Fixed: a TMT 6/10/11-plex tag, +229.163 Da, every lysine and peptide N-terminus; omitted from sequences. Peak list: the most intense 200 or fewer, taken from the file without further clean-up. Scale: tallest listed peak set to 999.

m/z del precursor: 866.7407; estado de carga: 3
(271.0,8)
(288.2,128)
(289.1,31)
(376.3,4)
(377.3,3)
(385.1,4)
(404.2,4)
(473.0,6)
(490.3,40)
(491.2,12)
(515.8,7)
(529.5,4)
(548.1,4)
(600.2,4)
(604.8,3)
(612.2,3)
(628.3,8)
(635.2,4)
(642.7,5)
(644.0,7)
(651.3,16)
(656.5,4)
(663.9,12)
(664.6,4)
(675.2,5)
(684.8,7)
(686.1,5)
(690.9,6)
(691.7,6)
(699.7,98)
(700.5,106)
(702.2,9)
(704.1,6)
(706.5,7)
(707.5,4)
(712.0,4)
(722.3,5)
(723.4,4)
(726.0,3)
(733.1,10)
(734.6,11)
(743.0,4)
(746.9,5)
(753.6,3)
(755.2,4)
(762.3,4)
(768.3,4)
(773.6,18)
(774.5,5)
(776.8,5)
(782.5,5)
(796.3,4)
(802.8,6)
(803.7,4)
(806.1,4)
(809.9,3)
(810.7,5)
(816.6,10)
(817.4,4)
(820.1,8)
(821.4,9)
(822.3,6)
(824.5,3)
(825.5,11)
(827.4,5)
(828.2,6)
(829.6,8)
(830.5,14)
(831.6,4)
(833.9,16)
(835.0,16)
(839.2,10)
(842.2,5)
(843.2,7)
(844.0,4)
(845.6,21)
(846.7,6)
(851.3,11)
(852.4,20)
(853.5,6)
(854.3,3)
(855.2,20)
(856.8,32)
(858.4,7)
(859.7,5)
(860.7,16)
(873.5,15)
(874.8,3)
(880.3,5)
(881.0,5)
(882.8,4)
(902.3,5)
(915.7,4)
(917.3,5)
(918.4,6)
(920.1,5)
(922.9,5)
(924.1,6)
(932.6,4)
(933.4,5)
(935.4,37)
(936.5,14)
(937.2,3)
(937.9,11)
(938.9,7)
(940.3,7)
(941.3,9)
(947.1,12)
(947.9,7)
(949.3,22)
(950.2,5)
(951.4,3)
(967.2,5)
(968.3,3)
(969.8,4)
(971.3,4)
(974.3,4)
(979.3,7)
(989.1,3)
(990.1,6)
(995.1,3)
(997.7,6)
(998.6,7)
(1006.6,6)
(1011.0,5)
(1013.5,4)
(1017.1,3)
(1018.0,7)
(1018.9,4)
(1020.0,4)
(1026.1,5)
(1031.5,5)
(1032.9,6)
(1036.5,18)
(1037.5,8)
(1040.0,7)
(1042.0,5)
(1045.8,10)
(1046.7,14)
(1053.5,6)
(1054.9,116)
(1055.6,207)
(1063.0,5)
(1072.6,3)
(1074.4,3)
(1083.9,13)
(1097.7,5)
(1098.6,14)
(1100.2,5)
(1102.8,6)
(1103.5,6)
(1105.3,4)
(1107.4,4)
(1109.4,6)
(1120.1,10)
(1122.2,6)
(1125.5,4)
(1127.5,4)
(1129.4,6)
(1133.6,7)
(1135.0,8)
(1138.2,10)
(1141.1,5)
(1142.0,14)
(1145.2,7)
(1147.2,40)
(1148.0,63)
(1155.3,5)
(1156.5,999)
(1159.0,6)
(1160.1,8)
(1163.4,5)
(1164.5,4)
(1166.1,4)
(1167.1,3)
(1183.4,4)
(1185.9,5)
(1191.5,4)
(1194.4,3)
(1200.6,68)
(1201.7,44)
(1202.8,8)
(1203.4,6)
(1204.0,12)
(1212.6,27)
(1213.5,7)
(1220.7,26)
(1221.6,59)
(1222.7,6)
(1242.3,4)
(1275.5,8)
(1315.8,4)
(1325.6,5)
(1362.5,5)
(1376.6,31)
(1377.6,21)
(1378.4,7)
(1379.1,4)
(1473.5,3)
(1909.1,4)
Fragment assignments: [(288.2, "y2"), (490.3, "y4"), (699.7, "b12 2+"), (1054.9, "b18 2+ or y19 2+"), (1147.2, "b20-H2O 2+"), (1200.6, "y10"), (1201.7, "y10 iso1"), (1212.6, "b21 2+")]
Ranked matches: {"SSSGSSVQSPQDFLSFTDSDLR and a sodium ion in place of a proton (+21.982 Da), position not fixed by the fragments": "about even"}
Measured neutral mass: 2597.200 Da

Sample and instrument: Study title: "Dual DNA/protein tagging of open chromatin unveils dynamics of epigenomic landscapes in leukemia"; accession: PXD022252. Sample source (organism): Homo sapiens. Sample conditions: material: nuclear lysate; extract: streptavidin enrichment of biotin-tagged chromatin proteins. The proteins had been digested by trypsin. Note that the data were acquired on LTQ Orbitrap with CID fragmentation. Fragment masses are of low resolution, good to about 0.5 m/z.